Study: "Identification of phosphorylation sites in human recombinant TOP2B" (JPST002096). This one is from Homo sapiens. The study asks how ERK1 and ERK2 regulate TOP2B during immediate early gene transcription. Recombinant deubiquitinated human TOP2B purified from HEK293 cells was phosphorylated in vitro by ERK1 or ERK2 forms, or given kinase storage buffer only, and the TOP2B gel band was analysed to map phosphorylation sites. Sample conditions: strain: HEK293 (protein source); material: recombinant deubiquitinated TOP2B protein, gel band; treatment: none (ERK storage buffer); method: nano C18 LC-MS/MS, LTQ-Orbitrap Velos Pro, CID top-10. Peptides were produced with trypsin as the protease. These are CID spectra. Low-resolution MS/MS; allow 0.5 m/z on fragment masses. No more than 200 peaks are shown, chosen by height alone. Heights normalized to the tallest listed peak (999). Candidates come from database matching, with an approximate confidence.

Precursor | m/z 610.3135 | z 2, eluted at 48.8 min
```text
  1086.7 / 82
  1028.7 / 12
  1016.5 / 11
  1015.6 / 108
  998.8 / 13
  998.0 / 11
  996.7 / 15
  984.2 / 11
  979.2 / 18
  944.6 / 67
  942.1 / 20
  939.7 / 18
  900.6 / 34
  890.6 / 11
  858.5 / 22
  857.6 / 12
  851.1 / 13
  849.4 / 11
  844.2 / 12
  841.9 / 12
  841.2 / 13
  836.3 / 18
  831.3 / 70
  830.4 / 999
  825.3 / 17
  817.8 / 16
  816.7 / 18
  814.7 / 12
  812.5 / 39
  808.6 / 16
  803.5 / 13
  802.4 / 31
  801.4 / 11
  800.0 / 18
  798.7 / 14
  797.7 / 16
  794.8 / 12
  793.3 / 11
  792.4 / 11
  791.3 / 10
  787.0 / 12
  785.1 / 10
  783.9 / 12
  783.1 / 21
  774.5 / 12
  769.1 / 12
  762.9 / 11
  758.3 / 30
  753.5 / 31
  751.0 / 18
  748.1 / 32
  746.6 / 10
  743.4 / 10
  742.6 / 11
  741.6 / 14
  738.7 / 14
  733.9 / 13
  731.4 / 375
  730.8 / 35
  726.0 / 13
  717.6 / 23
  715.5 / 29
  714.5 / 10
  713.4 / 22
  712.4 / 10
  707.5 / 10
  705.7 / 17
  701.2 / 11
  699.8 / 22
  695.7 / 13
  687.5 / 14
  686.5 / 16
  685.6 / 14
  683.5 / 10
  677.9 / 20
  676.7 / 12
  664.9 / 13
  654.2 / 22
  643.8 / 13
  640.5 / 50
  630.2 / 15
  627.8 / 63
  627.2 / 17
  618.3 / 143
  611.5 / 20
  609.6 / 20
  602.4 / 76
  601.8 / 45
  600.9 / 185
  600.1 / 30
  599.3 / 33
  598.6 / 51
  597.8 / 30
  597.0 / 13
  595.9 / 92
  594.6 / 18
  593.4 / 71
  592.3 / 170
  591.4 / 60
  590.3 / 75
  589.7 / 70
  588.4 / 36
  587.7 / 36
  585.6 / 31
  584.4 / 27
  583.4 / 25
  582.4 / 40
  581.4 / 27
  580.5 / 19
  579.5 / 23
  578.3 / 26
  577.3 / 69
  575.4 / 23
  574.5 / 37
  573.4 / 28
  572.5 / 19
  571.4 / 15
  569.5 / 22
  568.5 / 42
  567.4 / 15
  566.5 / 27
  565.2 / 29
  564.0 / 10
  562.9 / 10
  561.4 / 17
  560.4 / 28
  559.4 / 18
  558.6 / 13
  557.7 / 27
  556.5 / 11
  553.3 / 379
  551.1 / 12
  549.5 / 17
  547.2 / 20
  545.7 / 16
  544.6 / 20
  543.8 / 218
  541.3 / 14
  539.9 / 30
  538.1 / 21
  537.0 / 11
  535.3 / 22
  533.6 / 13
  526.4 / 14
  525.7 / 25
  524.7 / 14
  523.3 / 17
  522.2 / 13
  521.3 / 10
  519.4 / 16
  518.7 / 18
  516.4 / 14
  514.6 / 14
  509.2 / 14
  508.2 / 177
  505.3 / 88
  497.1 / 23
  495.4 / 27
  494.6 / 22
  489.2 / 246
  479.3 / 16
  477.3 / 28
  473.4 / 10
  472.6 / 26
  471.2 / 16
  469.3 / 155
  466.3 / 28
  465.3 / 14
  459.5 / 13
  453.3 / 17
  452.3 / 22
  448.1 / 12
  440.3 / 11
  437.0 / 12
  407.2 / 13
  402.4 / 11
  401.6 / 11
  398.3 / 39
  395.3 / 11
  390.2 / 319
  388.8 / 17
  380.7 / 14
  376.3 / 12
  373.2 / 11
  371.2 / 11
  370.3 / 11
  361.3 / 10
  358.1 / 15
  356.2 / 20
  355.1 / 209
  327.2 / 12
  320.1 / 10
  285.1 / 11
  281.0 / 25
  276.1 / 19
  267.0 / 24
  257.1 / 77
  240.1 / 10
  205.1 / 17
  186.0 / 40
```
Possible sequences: {"IFDEILVNAAD": "99%"}
Mods: none; Chemical formula: C55H86N12O19; Monoisotopic mass: 1218.6132 Da; Backbone bonds with an ion: 7 of 10; Cleavage: one end was not made by the enzyme; Residues the ladder does not order: I1-E4
Ion assignments: 390.2 -> y(4), 489.2 -> y(5), 602.4 -> y(6), 715.5 -> y(7), 505.3 -> b(4), 618.3 -> b(5), 731.4 -> b(6), 830.4 -> b(7), 944.6 -> b(8), 1015.6 -> b(9), 1086.7 -> b(10), 584.4 -> y(6)-H2O, 713.4 -> b(6)-H2O, 812.5 -> b(7)-H2O, 477.3 -> a(4), 714.5 -> b(6)-H2O 13C, 831.3 -> b(7) 13C, 1016.5 -> b(9) 13C